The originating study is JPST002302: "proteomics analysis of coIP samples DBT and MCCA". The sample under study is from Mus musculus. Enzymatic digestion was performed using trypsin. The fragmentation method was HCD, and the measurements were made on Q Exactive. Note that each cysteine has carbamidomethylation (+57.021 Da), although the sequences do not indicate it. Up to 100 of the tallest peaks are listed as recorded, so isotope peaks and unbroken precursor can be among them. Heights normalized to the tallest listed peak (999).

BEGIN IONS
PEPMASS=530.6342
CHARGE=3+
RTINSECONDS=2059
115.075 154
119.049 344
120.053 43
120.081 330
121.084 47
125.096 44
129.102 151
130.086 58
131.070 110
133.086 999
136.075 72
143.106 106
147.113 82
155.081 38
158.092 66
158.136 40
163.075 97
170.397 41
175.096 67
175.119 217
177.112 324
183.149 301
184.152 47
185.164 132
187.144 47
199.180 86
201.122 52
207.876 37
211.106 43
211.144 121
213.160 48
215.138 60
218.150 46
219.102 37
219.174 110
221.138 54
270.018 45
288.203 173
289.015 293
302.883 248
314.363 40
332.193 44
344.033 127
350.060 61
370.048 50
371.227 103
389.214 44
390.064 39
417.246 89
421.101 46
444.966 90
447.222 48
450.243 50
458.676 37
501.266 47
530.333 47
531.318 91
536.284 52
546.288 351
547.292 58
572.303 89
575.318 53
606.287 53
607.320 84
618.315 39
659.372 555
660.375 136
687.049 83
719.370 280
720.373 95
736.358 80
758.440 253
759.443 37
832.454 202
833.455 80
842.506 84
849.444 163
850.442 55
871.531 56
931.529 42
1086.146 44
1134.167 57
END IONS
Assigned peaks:
- 175.119: y1+
- 288.203: y2+
- 417.246: y3+
- 546.288: y4+
- 659.372: y5+
- 758.440: y6+
- 871.531: y7+
- 501.266: b5+
- 572.303: b6+
- 719.370: b7+
- 832.454: b8+
- 931.529: b9+
- 158.092: y1-NH3+
- 447.222: LDAF internal
- 120.081: immonium F
- 121.084: immonium F 13C
- 547.292: y4+ 13C
- 660.375: y5+ 13C
- 720.373: b7+ 13C
- 759.443: y6+ 13C
- 833.455: b8+ 13C
Peptide: SGKLDAFLVLEQ(+0.98)LR
Conf.: 99%
Other possibilities: n/a
Modified residues: deamidation on Q12
Elemental formula: C72H120N18O22
Monoisotopic mass: 1588.8825 Da
Explained intensity: 34%
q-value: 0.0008
From protein: Myosin-11 (Myh11, O08638)
Protein's organism: Mus musculus